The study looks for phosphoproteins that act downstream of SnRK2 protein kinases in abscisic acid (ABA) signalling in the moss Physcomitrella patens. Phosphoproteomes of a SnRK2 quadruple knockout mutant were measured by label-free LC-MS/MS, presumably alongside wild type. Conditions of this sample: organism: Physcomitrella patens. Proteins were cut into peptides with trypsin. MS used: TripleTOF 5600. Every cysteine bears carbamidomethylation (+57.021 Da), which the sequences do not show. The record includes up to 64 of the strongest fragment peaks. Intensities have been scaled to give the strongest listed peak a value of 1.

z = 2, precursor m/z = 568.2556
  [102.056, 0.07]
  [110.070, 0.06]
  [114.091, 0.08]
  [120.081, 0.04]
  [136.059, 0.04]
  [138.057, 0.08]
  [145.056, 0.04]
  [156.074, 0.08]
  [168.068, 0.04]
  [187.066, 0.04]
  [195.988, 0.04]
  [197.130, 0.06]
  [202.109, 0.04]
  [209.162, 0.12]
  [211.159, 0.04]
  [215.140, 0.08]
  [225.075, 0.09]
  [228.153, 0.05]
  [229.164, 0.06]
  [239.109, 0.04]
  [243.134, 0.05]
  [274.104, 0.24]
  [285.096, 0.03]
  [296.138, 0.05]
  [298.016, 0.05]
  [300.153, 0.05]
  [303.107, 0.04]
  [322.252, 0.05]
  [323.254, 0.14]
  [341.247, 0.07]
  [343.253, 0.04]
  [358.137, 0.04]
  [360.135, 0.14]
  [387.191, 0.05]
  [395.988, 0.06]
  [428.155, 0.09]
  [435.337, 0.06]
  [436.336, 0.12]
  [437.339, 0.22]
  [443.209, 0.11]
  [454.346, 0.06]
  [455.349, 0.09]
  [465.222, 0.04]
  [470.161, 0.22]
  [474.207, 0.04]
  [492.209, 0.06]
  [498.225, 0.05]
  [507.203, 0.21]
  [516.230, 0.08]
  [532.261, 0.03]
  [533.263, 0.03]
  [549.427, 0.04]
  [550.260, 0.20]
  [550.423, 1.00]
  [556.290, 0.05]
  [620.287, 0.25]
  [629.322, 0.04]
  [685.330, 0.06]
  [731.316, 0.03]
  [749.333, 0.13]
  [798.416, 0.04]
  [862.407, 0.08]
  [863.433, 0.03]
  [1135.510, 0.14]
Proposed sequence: SGELEIFGM[Oxidation]H
Probability correct: 99%
Mods: oxidation on M9
Precursor mass error: -4.3 ppm
Share of listed intensity explained: 33%
Backbone bonds with an ion: 7 of 9
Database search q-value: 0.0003
Explained peaks:
m/z 620.287: y5
m/z 274.104: b3
m/z 507.203: y4
m/z 360.135: y3
m/z 1135.510: parent
m/z 749.333: y6
m/z 156.074: y1
m/z 862.407: y7
m/z 516.230: b5
m/z 102.056: imm. E
m/z 685.330: y6-CH4SO
m/z 110.070: imm. H
m/z 556.290: y5-CH4SO
m/z 498.225: b5-H2O
m/z 296.138: y3-CH4SO
m/z 387.191: b4
m/z 303.107: y2
m/z 798.416: y7-CH4SO
m/z 629.322: b6
m/z 120.081: imm. F
m/z 731.316: y6-H2O